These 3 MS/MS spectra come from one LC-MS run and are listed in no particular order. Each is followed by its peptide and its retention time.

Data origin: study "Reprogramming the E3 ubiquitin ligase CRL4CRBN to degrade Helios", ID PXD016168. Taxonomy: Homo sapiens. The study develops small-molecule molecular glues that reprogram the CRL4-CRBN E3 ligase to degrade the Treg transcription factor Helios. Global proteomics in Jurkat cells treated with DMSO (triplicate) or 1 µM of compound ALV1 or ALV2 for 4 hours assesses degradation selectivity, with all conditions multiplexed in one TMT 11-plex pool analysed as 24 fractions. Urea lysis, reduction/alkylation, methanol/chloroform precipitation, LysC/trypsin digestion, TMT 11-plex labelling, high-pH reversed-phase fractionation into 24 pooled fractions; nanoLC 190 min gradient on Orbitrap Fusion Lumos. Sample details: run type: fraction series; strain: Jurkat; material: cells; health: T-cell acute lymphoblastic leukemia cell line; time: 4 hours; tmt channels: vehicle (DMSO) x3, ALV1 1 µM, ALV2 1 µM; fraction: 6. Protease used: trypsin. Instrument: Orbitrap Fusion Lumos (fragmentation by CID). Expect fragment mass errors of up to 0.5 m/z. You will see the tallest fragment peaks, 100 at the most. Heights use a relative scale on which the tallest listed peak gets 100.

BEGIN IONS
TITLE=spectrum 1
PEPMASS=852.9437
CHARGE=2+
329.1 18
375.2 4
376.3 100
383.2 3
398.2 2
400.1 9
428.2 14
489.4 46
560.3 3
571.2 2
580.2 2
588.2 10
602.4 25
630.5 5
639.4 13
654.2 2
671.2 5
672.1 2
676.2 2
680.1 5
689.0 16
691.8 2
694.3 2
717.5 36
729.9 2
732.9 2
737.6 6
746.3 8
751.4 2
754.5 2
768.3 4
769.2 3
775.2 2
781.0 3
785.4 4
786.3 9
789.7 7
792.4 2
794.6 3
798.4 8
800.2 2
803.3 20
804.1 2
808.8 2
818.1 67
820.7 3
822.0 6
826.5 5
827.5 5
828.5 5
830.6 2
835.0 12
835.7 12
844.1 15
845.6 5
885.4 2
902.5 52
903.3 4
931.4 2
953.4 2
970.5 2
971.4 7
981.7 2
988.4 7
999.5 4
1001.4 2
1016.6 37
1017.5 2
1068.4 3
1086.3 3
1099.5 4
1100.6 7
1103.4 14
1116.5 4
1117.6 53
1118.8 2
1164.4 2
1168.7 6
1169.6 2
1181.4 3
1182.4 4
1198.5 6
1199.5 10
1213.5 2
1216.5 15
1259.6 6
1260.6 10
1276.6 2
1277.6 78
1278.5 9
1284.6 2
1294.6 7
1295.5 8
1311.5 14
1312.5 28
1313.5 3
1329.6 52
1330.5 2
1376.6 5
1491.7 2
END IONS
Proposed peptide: VNDVC(cam)TNGQDLIK(tmt)
P(correct): 0.99
Fragment annotation: 329.1 (b3) | 376.3 (y1) | 400.1 (a4) | 428.2 (b4) | 489.4 (y2) | 560.3 (a5) | 571.2 (b5-NH3) | 588.2 (b5) | 602.4 (y3) | 639.4 (y9^2+) | 671.2 (b6-H2O) | 672.1 (b6-H2O M+1) | 689.0 (y10^2+) | 717.5 (y4) | 746.3 (y11^2+) | 785.4 (b7-H2O) | 786.3 (b7-NH3) | 803.3 (b7) | 828.5 (y5-NH3) | 844.1 (prec-H2O^2+) | 845.6 (y5) | 885.4 (y6-NH3) | 902.5 (y6) | 970.5 (b9-H2O) | 971.4 (b9-NH3) | 988.4 (b9) | 999.5 (y7-NH3) | 1016.6 (y7) | 1017.5 (y7 M+1) | 1086.3 (b10-NH3) | 1100.6 (y8-NH3) | 1103.4 (b10) | 1117.6 (y8) | 1118.8 (y8 M+1) | 1198.5 (b11-H2O) | 1199.5 (b11-NH3) | 1216.5 (b11) | 1259.6 (y9-H2O) | 1260.6 (y9-NH3) | 1277.6 (y9) | 1278.5 (y9 M+1) | 1311.5 (b12-H2O) | 1312.5 (b12-NH3) | 1313.5 (b12-NH3 M+1) | 1329.6 (b12) | 1330.5 (b12 M+1) | 1376.6 (y10) | 1491.7 (y11)
Elution time: 44.9 minutes

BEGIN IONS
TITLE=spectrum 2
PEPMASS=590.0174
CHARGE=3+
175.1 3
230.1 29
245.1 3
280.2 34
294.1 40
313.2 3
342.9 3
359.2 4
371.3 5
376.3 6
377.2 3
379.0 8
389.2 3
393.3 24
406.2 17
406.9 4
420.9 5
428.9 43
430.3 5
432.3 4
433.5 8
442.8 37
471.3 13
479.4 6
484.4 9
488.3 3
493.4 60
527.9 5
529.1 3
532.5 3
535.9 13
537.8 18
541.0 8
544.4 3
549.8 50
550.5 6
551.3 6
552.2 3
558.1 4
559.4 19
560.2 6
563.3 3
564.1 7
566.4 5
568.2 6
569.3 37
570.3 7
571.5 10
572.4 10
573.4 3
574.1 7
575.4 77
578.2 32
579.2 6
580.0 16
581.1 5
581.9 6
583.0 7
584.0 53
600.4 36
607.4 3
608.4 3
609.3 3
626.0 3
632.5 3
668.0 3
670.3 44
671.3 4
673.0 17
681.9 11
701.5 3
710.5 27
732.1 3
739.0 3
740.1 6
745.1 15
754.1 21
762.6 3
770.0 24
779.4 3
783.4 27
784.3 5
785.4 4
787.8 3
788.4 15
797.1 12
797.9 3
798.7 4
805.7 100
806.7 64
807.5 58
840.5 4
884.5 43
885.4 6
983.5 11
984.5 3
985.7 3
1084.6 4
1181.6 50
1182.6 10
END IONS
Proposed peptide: (tmt)-K(tmt)PTVTLTYGSSR
P(correct): 0.99
Fragment annotation: 175.1 (y1) | 245.1 (y2-NH3) | 294.1 (b1^2+) | 389.2 (y4-NH3) | 393.3 (b3^2+) | 406.2 (y4) | 442.8 (y8^2+ or b4^2+) | 493.4 (b5^2+) | 549.8 (b6^2+) | 559.4 (a1) | 569.3 (y5) | 570.3 (y5 M+1) | 584.0 (prec-H2O^3+) | 600.4 (b7^2+) | 670.3 (y6) | 671.3 (y6 M+1) | 673.0 (b8-H2O^2+) | 681.9 (b8^2+) | 710.5 (b9^2+) | 745.1 (b10-H2O^2+) | 754.1 (b10^2+) | 783.4 (y7) | 784.3 (y7 M+1) | 788.4 (b11-H2O^2+) | 884.5 (y8) | 885.4 (y8 M+1) | 983.5 (y9) | 984.5 (y9 M+1) | 985.7 (b5) | 1084.6 (y10) | 1181.6 (y11) | 1182.6 (y11 M+1)
Elution time: 47.0 minutes

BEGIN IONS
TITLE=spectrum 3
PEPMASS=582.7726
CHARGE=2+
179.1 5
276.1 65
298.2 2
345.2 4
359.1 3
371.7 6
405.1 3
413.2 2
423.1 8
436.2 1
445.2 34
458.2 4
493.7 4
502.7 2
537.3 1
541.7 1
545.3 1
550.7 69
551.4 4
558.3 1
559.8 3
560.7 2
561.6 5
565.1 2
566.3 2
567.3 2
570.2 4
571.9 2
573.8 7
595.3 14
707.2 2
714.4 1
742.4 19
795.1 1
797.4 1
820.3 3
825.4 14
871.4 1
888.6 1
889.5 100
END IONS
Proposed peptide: (tmt)-DIHFM(ox)PC(cam)
P(correct): 0.99
Fragment annotation: 179.1 (y1) | 276.1 (y2) | 345.2 (b1) | 371.7 (b4^2+) | 405.1 (y3-H2O) | 423.1 (y3) | 445.2 (b5^2+) | 458.2 (b2) | 493.7 (b6^2+) | 567.3 (a3) | 570.2 (y4) | 573.8 (prec-H2O^2+) | 595.3 (b3) | 742.4 (b4) | 820.3 (y6) | 871.4 (b5-H2O) | 889.5 (b5)
Elution time: 48.7 minutes